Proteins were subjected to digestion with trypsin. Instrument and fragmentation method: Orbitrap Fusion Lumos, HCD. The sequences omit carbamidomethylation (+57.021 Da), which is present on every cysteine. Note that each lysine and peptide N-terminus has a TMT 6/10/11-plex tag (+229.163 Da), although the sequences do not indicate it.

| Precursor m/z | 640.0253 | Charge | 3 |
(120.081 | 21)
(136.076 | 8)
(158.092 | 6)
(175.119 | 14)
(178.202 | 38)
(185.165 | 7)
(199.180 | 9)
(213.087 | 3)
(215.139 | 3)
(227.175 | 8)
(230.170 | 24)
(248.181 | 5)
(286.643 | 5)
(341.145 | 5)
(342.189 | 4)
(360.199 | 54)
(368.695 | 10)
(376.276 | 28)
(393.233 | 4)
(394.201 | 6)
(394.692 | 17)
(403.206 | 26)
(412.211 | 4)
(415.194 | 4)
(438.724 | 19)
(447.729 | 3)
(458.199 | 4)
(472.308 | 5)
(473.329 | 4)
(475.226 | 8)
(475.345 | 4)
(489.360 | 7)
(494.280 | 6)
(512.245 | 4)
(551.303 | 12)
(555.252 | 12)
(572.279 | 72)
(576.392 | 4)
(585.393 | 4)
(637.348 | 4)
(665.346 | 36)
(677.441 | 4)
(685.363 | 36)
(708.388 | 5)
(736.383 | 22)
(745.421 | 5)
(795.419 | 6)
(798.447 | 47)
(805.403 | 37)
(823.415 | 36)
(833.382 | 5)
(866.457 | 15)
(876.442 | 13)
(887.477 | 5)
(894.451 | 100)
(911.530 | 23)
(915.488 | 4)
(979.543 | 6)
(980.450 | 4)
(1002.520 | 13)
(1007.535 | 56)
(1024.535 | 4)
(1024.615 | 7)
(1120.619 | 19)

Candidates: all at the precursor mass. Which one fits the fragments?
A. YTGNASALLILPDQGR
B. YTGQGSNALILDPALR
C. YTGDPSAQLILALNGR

(A)
Count of matched b and y ions: 18 for A, 6 for B and 4 for C.

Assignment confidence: very high, 99%
Ions assigned: 136.076 = immonium Y, 158.092 = y1-NH3, 175.119 = y1, 199.180 = internal LL-CO, 213.087 = internal PD, 227.175 = internal LL, 230.170 = whole tag, 286.643 = y5^2, 341.145 = internal PDQ, 342.189 = y3-H2O, 360.199 = y3, 393.233 = b1, 458.199 = y4-NH3, 475.226 = y4, 494.280 = b2, 551.303 = b3, 555.252 = y5-NH3, 572.279 = y5, 637.348 = a4, 665.346 = b4, 685.363 = y6, 708.388 = a5, 736.383 = b5, 795.419 = a6, 798.447 = y7, 805.403 = b6-H2O, 823.415 = b6, 866.457 = a7, 876.442 = b7-H2O, 894.451 = b7, 911.530 = y8, 979.543 = a8, 1007.535 = b8, 1024.615 = y9, 1120.619 = b9